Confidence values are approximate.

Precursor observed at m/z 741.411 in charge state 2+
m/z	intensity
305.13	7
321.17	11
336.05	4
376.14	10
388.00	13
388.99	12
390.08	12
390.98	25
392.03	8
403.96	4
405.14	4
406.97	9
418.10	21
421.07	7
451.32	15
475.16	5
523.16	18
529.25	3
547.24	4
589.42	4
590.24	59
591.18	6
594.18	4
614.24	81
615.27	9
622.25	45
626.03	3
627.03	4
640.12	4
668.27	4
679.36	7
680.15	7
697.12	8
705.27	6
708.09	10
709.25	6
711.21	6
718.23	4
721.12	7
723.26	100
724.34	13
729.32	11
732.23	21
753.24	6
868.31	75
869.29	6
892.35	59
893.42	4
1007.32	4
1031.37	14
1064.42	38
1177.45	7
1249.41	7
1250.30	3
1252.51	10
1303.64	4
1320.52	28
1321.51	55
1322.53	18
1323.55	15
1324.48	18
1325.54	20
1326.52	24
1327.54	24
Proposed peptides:
* [+304.2071]-LGDYDYK[+304.2071] (prob. 99%)
Mods: a TMTpro tag on the N-terminus and a TMTpro tag on K7 | Elemental formula: C56[13C]14H106N10[15N]4O20 | Cleavages seen: 6 of 6 | Source protein: Protein phosphatase 1B (PPM1B, O75688) | Residues: 202-208 | Protein's organism: Homo sapiens | Precursor neutral mass: 1480.807 Da | Termini: one end was not made by the enzyme | Order not shown by the fragments: none
Fragment annotation:
- b(1), 418.10
- y(1), 451.32
- b(2), 475.16
- b(3), 590.24
- b(3) 13C, 591.18
- y(2), 614.24
- y(2) 13C, 615.27
- y(3)-H2O, 711.21
- y(3), 729.32
- prec-H2O^2, 732.23
- b(4), 753.24
- b(5), 868.31
- b(5) 13C, 869.29
- y(4), 892.35
- y(4) 13C, 893.42
- y(5), 1007.32
- b(6), 1031.37
- y(6), 1064.42

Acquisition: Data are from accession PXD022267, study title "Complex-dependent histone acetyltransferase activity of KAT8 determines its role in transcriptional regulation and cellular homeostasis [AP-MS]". The sample originates from Homo sapiens. Sample conditions: strain: THP-1; material: cells, anti-FLAG immunoprecipitate; treatment: anti-FLAG pull-down; mixed bait: parental, FLAG-KANSL2, FLAG-KANSL3, FLAG-KAT8. Digestion: trypsin. Which instrument and fragmentation? Orbitrap Fusion Lumos and CID. Low-resolution MS/MS; allow 0.5 m/z on fragment masses.